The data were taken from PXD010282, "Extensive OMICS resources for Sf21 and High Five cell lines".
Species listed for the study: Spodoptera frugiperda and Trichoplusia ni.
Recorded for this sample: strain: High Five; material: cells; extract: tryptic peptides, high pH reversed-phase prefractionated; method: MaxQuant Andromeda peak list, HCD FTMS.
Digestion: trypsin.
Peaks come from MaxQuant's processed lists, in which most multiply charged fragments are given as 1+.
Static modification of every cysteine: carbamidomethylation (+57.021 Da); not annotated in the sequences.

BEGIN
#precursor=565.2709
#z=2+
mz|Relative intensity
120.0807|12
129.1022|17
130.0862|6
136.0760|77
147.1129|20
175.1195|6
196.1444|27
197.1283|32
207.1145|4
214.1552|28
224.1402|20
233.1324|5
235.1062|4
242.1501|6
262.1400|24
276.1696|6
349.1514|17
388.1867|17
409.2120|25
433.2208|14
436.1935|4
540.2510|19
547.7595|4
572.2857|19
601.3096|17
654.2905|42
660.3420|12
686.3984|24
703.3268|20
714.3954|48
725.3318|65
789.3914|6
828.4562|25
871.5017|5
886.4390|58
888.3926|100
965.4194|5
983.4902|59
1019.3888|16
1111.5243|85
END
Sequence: QLYANMFDK
Confidence: very strong
Other candidates: -
PTMs: none
Precursor error: -0.1 ppm
Bond coverage: 7 of 8
Protein: peptidylprolyl isomerase (LOC113493388, A0A7E5VFS7)
Order taken from the database: Q1-L2
Fragment assignments: y1 (147.1129) | y2 (262.1400) | y3 (409.2120) | y4 (540.2510) | y5 (654.2905) | y6 (725.3318) | y7 (888.3926) | b2 (242.1501) | y1-H2O (129.1022) | y1-NH3 (130.0862) | b2-H2O (224.1402) | b3-NH3 (388.1867) | b5-H2O (572.2857) | b6-H2O (703.3268) | b8-H2O (965.4194) | a2 (214.1552) | internal YA-CO (207.1145) | internal YA (235.1062) | internal YAN (349.1514) | imm. F (120.0807) | imm. Y (136.0760)